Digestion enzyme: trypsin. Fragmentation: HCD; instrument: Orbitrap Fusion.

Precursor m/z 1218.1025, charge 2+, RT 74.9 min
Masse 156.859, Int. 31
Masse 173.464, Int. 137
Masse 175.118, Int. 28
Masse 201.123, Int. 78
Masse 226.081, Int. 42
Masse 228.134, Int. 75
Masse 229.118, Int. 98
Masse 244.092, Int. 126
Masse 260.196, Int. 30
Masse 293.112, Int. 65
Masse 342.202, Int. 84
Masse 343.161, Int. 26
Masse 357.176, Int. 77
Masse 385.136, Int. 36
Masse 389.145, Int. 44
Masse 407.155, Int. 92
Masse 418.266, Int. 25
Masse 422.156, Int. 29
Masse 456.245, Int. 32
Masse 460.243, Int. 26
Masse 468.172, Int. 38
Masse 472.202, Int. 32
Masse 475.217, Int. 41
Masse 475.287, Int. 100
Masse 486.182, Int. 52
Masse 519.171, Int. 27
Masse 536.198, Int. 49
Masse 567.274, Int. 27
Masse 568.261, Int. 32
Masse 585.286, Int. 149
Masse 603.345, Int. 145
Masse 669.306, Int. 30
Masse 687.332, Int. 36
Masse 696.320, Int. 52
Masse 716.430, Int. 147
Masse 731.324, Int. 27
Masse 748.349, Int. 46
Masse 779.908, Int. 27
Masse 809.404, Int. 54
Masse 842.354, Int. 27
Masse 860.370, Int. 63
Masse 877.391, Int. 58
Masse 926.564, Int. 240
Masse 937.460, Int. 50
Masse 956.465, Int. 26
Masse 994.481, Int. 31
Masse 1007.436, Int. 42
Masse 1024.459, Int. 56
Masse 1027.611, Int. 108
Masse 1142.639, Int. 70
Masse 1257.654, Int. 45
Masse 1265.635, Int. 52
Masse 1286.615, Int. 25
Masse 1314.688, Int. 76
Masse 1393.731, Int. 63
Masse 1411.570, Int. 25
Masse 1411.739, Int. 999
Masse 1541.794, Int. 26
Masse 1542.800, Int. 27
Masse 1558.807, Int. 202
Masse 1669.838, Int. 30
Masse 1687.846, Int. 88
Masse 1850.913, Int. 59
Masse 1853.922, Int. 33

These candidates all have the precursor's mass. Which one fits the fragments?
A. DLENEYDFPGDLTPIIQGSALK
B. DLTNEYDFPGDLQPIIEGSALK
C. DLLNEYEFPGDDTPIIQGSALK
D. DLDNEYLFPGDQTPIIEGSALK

Candidate C: DLLNEYEFPGDDTPIIQGSALK.

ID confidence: confident, 99%
Explained peaks: [(201.123, "a2"), (226.081, "int NE-H2O"), (228.134, "int LN"), (229.118, "b2"), (244.092, "int NE"), (260.196, "y2"), (293.112, "int EY"), (342.202, "b3"), (357.176, "int LNE"), (385.136, "int PGDD"), (389.145, "int NEY-H2O"), (407.155, "int NEY"), (418.266, "y4"), (422.156, "int EYE"), (456.245, "b4"), (475.287, "y5"), (486.182, "int PGDDT"), (536.198, "int NEYE"), (567.274, "b5-H2O"), (568.261, "b5-NH3"), (585.286, "b5"), (603.345, "y6"), (716.430, "y7"), (731.324, "b6-NH3"), (748.349, "b6"), (779.908, "y15^2+"), (860.370, "b7-NH3"), (877.391, "b7"), (926.564, "y9"), (1007.436, "b8-NH3"), (1024.459, "b8"), (1027.611, "y10"), (1142.639, "y11"), (1314.688, "y13"), (1393.731, "y14-H2O"), (1411.739, "y14"), (1541.794, "y15-NH3"), (1542.800, "y15-NH3 isotope"), (1558.807, "y15"), (1669.838, "y16-H2O"), (1687.846, "y16"), (1850.913, "y17")]